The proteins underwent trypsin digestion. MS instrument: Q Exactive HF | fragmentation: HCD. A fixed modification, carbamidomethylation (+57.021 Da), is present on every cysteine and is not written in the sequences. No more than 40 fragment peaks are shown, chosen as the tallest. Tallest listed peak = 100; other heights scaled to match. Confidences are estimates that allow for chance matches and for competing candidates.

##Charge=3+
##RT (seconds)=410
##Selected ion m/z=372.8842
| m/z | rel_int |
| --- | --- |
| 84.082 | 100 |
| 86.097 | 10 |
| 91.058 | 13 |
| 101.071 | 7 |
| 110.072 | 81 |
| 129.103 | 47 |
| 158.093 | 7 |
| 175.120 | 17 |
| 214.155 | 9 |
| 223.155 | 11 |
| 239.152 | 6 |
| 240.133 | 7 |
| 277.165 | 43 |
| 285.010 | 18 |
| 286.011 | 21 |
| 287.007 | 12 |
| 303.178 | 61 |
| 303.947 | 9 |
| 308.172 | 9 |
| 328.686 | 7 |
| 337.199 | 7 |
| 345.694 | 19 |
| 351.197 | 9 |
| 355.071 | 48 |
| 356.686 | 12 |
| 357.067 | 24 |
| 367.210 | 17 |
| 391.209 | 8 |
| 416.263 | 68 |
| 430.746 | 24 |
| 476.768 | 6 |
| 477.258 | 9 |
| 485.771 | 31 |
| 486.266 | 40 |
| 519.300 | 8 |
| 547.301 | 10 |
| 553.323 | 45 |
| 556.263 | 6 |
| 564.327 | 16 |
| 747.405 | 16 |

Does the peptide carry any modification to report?
No, none to report.

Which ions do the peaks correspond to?
175.120  y1 +R
303.178  y3 +GA
416.263  y4 +I
553.323  y5 +H
277.165  y5 2+
345.694  y6 2+ +H
747.405  y7 +G
430.746  y8 2+ +L
564.327  b5
351.197  b6 2+ +H
158.093  y1-NH3
486.266  y9-NH3 2+
239.152  b2-H2O
240.133  b2-NH3
547.301  b5-NH3
367.210  p-NH3 3+
308.172  int LGH
84.082  imm(K-NH3)
86.097  imm(L/I)
101.071  imm(Q)
110.072  imm(H)

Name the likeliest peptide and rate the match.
{"KQLGHHIGAR": "very strong, 99%"}

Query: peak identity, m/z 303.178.
The ion y3 accounts for m/z 303.178: the last 3 residues (GAR), charge 1+.

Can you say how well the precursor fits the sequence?
Taking 372.8843 as the calculated m/z, the error equals -0.4 ppm.